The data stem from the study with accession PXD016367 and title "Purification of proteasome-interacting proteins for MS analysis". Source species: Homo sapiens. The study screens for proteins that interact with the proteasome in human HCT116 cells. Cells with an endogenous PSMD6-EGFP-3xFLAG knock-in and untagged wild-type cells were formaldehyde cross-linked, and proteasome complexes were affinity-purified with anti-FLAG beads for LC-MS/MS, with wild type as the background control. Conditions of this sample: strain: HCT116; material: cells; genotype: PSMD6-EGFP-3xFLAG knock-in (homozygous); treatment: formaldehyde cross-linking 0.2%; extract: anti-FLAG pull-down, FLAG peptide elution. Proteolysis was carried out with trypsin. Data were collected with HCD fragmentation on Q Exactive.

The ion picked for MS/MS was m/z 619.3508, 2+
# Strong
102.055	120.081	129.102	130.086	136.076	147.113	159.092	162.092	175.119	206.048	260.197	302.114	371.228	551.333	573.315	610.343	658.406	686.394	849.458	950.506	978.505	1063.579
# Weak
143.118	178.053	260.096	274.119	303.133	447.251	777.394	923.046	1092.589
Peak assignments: 147.11: y1 +K | 260.20: y2 +L | 573.32: b4 | 686.39: b5 +L | 849.46: b6 +Y | 978.51: b7 +E | 129.10: y1-H2O | 130.09: y1-NH3 | 371.23: y3-H2O | 162.09: a1 | 658.41: a5 | 950.51: a7 | 610.34: precursor-H2O++ | 102.06: immonium E | 120.08: immonium F | 136.08: immonium Y
Potential peptides:
#1 [Acetyl]-FRLNLYELK [likely, 80%]
#2 anything else [unlikely, 20%]